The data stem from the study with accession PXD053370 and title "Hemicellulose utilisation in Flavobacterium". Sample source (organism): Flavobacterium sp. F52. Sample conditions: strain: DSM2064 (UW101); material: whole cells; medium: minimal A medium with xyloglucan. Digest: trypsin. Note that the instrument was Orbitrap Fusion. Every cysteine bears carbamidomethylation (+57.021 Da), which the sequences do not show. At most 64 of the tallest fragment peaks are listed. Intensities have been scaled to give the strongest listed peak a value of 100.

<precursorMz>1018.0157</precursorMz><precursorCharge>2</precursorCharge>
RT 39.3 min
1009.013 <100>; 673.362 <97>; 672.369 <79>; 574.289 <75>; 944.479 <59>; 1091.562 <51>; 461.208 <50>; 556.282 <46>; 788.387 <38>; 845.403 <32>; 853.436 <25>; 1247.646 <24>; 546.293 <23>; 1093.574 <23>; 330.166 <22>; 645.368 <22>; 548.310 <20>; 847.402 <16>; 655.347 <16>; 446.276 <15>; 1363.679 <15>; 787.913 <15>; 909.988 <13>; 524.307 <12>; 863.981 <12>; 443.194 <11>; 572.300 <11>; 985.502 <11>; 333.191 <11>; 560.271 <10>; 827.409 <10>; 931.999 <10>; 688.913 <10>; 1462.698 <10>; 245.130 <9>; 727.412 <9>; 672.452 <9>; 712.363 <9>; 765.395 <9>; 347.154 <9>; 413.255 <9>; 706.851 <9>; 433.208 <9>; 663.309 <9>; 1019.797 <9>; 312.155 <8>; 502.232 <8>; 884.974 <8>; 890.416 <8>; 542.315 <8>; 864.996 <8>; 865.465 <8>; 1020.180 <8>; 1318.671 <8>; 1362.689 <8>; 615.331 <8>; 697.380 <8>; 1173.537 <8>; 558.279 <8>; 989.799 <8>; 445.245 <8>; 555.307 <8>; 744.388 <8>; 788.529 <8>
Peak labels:
333.191 → y2
446.276 → y3
672.369 → y5
1091.562 → y9
546.293 → y9 2+
1247.646 → y11
1362.689 → y12
787.913 → y14 2+
853.436 → y15 2+
909.988 → y16 2+
330.166 → b3
461.208 → b4
574.289 → b5
673.362 → b6
788.387 → b7
845.403 → b8
944.479 → b9
1363.679 → b13
615.331 → y11-H2O 2+
312.155 → b3-H2O
443.194 → b4-H2O
556.282 → b5-H2O
655.347 → b6-H2O
827.409 → b8-H2O
645.368 → a6
1009.013 → parent-H2O 2+
245.130 → int(LM)
445.245 → int(SLML)
Candidate: ESLMLVDGVAPNHPELWK
ID confidence: 98%
Mods: none
Molecular formula: C92H143N23O27S
Intensity explained: 72%
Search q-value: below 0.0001
Protein match: Alpha-D-xyloside xylohydrolase (SAMN02927916_1097, A0ABY0LD85)
Residues: 134-151
Measured neutral mass: 2034.017 Da
Order not fixed by the main ion series: E1-S2, A10-H13, P14-E15, W17-K18